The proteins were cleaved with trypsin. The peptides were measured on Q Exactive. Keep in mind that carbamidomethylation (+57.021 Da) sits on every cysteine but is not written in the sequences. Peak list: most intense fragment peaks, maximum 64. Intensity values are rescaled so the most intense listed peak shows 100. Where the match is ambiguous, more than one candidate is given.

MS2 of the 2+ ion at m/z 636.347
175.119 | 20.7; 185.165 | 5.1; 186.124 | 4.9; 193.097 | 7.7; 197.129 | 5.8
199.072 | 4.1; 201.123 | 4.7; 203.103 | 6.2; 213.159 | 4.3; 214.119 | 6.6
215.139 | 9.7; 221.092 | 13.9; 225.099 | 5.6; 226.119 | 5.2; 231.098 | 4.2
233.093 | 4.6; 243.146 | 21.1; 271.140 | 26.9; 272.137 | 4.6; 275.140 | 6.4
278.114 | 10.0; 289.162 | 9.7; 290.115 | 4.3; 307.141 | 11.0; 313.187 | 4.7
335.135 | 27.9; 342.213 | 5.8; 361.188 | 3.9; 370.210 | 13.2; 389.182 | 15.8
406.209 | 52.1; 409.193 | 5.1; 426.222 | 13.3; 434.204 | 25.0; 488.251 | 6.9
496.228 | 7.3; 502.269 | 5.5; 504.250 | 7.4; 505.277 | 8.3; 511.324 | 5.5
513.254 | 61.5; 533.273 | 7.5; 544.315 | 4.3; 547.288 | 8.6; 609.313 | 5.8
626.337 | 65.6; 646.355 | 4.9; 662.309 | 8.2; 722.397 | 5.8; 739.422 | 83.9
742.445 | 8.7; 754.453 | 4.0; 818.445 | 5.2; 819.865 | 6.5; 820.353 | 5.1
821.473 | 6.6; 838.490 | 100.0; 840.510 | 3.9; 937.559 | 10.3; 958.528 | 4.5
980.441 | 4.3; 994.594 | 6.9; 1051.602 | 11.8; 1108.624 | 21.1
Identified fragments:
- 175.119: y1
- 289.162: y2
- 426.222: y3
- 513.254: y4
- 626.337: y5
- 739.422: y6
- 838.490: y7
- 937.559: y8
- 1051.602: y10
- 1108.624: y11
- 221.092: b2
- 278.114: b3
- 335.135: b4
- 434.204: b5
- 533.273: b6
- 646.355: b7
- 272.137: y2-NH3
- 409.193: y3-NH3
- 496.228: y4-NH3
- 609.313: y5-NH3
- 722.397: y6-NH3
- 193.097: a2
- 307.141: a4
- 406.209: a5
- 505.277: a6
- 185.165: int VL-CO
- 201.123: int IS
- 213.159: int VL
- 214.119: int GGV
- 225.099: int SH
- 271.140: int GGGV
- 313.187: int GGVV
Sequence: YGGGVVLISHNR, almost certain, 99%
PTMs: none | Intensity explained: 75% | Bond coverage: 11 of 11 | Order not fixed by the main ion series: none